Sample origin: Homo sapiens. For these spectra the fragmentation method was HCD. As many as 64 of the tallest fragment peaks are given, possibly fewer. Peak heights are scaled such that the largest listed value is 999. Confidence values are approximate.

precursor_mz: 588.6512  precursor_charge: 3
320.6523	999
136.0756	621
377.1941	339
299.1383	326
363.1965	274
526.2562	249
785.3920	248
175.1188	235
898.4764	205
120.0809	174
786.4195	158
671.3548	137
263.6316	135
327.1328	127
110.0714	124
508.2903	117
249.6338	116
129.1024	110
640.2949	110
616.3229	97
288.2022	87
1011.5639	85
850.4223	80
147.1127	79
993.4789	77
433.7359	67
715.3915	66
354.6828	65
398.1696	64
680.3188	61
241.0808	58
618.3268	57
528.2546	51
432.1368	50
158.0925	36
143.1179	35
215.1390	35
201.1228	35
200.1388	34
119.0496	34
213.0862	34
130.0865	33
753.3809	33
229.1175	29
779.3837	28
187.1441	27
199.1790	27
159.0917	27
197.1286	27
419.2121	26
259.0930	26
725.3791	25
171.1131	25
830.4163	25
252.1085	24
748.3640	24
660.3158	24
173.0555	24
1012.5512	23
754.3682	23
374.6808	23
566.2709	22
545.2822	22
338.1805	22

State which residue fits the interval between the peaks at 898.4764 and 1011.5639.
The spacing of 113.0875 matches leucine or isoleucine (L/I), whose residue mass is 113.0841.

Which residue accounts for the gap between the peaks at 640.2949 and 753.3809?
A difference of 113.0860 is observed; it matches leucine or isoleucine (L/I), residue mass 113.0841.

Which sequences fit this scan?
RMTHNLLLNYGLYR - 99%

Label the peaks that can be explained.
{"b5^2": 320.6523, "immonium Y": 136.0756, "b6^2": 377.1941, "b4": 526.2562, "y6": 785.3920, "y1": 175.1188, "y7": 898.4764, "b13-18^2": 786.4195, "y5": 671.3548, "b4^2": 263.6316, "immonium H": 110.0714, "y4": 508.2903, "b5": 640.2949, "y8": 1011.5639, "b7^2": 433.7359, "y1-17": 158.0925, "int(GL-28)": 143.1179, "b6": 753.3809, "int(GL)": 171.1131, "int(HN)": 252.1085, "y2": 338.1805}

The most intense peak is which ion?
For m/z 320.6523, the assignment is b5^2: the first 5 residues (RMTHN), charge 2+.

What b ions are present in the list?
b4, b5, b6 and b7.

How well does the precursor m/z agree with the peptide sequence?
m/z (calc) = 588.6506; error = +0.9 ppm.

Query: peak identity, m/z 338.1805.
The identity of the m/z 338.1805 peak is y2: the last 2 residues (YR), charge 1+.